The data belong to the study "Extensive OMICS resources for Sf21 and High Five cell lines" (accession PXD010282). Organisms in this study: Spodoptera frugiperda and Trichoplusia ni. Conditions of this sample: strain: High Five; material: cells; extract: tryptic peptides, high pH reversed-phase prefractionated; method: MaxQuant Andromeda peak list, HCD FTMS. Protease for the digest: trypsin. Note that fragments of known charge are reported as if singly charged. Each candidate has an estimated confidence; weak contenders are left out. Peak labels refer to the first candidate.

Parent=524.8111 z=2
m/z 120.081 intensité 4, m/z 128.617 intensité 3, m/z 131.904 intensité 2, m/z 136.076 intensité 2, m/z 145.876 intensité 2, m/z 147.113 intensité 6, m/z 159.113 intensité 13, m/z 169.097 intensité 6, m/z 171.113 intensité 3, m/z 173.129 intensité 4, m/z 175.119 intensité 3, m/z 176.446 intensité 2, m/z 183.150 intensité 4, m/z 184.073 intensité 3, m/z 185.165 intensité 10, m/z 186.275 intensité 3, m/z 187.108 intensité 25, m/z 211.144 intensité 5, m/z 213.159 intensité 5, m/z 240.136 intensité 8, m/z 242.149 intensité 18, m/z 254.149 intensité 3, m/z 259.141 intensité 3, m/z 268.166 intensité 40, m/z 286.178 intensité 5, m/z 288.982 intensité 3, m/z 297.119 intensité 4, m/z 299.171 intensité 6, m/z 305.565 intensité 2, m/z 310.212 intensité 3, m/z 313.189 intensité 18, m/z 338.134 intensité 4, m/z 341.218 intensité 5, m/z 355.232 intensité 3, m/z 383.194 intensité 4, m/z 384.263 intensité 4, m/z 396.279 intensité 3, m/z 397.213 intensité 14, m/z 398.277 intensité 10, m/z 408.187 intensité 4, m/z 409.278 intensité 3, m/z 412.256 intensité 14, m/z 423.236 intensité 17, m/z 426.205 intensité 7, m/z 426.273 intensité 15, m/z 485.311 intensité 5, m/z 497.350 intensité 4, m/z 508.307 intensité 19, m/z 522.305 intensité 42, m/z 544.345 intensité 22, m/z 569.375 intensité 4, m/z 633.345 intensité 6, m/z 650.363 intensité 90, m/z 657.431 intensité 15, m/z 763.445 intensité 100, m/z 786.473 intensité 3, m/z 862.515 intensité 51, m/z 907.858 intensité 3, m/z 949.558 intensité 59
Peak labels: 120.08 (imm F) | 159.11 (a2+) | 169.10 (b2-H2O+) | 175.12 (y1+) | 185.17 (int. VL-CO) | 187.11 (b2+) | 213.16 (int. VL) | 242.15 (int. LQ) | 259.14 (y2-NH3+) | 268.17 (b3-H2O+) | 286.18 (b3+) | 341.22 (int. VLQ) | 423.24 (y3+) | 522.31 (y4+) | 650.36 (y5+) | 763.45 (y6+) | 862.52 (y7+)
Best candidate: VSVLQVFTR - secure
Formula: C48H81N13O13
Monoisotopic mass: 1047.6077 Da
Error: -0.0 ppm
Cleavages seen: 6 of 8
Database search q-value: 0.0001
Protein match: Transient receptor potential cation channel subfamily A member 1 isoform X1 (LOC113508425, A0A7E5X4C3)
Precursor neutral mass: 1047.608 Da